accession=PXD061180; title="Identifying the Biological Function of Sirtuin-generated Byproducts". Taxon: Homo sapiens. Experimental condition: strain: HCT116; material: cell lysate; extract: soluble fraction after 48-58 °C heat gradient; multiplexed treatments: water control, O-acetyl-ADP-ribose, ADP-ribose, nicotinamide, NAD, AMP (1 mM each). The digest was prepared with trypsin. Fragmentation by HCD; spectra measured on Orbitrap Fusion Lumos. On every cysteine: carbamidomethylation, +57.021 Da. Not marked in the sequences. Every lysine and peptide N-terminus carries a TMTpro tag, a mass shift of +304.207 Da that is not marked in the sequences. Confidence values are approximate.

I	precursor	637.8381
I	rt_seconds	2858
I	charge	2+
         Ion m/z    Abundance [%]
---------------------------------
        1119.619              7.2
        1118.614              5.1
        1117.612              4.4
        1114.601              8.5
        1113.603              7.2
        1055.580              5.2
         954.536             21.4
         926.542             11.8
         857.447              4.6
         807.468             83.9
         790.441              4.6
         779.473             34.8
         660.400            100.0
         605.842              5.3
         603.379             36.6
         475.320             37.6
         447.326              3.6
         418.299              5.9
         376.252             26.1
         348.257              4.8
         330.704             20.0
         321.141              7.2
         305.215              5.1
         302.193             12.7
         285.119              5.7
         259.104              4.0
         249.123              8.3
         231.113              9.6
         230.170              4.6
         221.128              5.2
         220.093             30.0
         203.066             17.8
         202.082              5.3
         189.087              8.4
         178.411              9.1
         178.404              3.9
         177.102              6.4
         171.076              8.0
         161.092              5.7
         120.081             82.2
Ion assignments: 220.09 = y2 +SN; 321.14 = y3 +T; 376.25 = b1 +A; 475.32 = b2 +V; 603.38 = b3 +Q; 660.40 = b4 +G; 807.47 = b5 +F; 954.54 = b6 +F; 1055.58 = b7 +T; 202.08 = y2-H2O; 203.07 = y2-NH3; 790.44 = b5-NH3; 348.26 = a1; 447.33 = a2; 779.47 = a5; 926.54 = a6; 161.09 = TS-CO internal; 171.08 = TS-H2O internal; 189.09 = TS internal; 221.13 = FT-CO internal; 231.11 = FT-H2O internal; 249.12 = FT internal; 120.08 = imm. F; 305.22 = whole tag
Top hit: AVQGFFTSN
Confidence: 0.99
Could also be: none close
PTMs: only the fixed ones; Chemical formula: C52[13C]7H88N12[15N]2O17; Error: -0.9 ppm; Intensity explained: 83%; Backbone bonds with an ion: 7 of 8; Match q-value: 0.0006; Source protein: 26S proteasome non-ATPase regulatory subunit 3 (PSMD3, O43242); Protein positions: 116-124; Organism: Homo sapiens; Observed mass: 1273.662 Da